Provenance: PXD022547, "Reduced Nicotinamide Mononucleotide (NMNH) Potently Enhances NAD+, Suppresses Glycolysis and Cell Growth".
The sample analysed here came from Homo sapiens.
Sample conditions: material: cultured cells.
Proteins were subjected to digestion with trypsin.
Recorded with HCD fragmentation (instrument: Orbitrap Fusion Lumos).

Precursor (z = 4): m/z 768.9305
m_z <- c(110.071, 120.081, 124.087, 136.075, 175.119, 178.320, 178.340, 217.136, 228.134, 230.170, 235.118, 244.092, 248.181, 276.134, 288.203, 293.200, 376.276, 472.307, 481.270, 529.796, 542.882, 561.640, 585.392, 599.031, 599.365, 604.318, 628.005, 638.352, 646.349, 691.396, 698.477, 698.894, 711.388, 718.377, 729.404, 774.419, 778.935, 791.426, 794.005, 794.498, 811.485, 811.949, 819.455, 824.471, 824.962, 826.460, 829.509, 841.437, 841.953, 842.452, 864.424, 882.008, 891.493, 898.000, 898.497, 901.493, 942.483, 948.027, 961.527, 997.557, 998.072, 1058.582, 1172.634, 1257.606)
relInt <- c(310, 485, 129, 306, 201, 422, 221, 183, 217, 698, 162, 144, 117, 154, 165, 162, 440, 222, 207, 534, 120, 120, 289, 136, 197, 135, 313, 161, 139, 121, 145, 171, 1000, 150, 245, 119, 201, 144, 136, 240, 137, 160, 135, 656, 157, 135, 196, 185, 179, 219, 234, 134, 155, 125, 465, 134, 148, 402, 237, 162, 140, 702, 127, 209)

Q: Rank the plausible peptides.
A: INK[TMT6plex]LMNESLMLVTALNPHIGYDK[TMT6plex], probability 99%

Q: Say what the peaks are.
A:
  376.28 y1
  711.39 y4
  824.47 y5
  961.53 y6
  481.27 y6++
  1058.58 y7
  529.80 y7++
  1172.63 y8
  729.40 y11++
  778.94 y12++
  228.13 b2
  585.39 b3
  293.20 b3++
  698.48 b4
  110.07 immonium H
  136.08 immonium Y
  230.17 whole tag

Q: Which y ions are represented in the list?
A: y1, y4, y5, y6, y7, y8, y11 and y12.

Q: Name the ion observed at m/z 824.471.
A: At m/z 824.471: y5, corresponding to the last 5 residues (IGYDK), charge 1+.

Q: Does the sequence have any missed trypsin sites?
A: Uncut after K3; total 1.